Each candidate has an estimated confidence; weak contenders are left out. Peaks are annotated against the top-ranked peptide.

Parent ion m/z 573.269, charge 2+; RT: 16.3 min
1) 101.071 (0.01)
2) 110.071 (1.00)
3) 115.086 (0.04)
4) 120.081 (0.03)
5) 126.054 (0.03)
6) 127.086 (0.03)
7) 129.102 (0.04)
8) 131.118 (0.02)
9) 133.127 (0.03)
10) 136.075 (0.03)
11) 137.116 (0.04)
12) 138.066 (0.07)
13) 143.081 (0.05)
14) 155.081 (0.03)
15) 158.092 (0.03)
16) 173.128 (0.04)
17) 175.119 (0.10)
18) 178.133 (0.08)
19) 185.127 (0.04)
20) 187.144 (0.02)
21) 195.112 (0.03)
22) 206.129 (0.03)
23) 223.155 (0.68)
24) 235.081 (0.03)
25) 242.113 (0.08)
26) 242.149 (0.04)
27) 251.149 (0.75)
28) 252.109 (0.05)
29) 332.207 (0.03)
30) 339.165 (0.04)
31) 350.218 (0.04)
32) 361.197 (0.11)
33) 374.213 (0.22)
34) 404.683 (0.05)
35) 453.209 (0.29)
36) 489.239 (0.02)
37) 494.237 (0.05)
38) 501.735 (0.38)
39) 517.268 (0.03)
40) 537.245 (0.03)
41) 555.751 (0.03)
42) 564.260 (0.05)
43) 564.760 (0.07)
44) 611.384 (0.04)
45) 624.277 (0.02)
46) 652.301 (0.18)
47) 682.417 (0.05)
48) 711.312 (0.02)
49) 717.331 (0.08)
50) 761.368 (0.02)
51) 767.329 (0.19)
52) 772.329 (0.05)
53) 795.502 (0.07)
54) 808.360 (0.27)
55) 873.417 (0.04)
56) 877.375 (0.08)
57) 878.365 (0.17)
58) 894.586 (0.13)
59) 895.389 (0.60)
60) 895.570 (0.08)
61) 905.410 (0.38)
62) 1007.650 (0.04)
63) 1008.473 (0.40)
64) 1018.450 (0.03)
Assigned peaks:
y1 +R 175.119
y3 +QA 374.213
y4 +D 489.239
y5 +Y 652.301
y6 +D 767.329
y7 +Q 895.389
y8 +L 1008.473
b2 +HL 251.149
b4 +QD 494.237
b6 +YD 772.329
y1-NH3 158.092
y7-H2O 877.375
y7-NH3 878.365
b3-H2O 361.197
a2 223.155
parent-H2O++ 564.260
parent-NH3++ 564.760
internal LQ 242.149
imm Q 101.071
imm H 110.071
imm Y 136.075
Possible peptides: {"HLQDYDQAR": "99%"}
Chemical formula: C48H72N16O17
Observed mass: 1144.523 Da
Residues whose order the peaks leave open: Q7-A8

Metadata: Organism: Homo sapiens. Recorded for this sample: extract: whole proteome; method: triplex SILAC (light/medium/heavy), basic reversed-phase fractionation, Q Exactive; silac mix: light lenalidomide 1 uM, medium lenalidomide 10 uM, heavy DMSO; fraction: 08. Tandem mass spectra were obtained by HCD.